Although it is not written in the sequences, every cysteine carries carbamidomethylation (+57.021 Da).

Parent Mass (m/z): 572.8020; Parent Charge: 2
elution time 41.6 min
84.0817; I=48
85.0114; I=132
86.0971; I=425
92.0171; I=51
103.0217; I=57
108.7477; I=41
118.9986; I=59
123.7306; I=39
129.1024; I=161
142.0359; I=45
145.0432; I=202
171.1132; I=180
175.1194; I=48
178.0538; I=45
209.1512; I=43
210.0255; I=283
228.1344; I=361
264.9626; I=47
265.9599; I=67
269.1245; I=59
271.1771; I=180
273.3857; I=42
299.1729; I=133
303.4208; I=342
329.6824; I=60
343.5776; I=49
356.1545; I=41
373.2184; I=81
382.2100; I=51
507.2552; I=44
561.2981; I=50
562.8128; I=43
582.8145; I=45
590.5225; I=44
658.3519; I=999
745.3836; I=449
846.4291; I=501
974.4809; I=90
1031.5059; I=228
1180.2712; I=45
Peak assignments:
imm L/I 86.0971
b2 171.1132
y1 175.1194
b3 228.1344
a4 271.1771
b4 299.1729
y6 2+ 329.6824
y3 373.2184
b5-H2O 382.2100
y11-H2O 2+ 507.2552
y5 561.2981
y6 658.3519
y7 745.3836
y8 846.4291
y10 974.4809
y11 1031.5059
Possible identities:
  LGGATSPTSPTR	very high
Chemical formula: C47H81N15O18; Calculated monoisotopic mass: 1143.5884 Da; Error: +0.9 ppm; Residues the ladder does not order: T8-S9, P10-T11

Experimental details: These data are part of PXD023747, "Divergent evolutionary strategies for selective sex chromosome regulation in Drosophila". In terms of species, the sample is from Drosophila virilis. Conditions of this sample: treatment: FLAG pull-down of MSL2vir-FLAG; extract: anti-FLAG affinity purification, on-bead tryptic digest. The proteins were cleaved with trypsin. Which instrument and fragmentation? Q Exactive HF and HCD.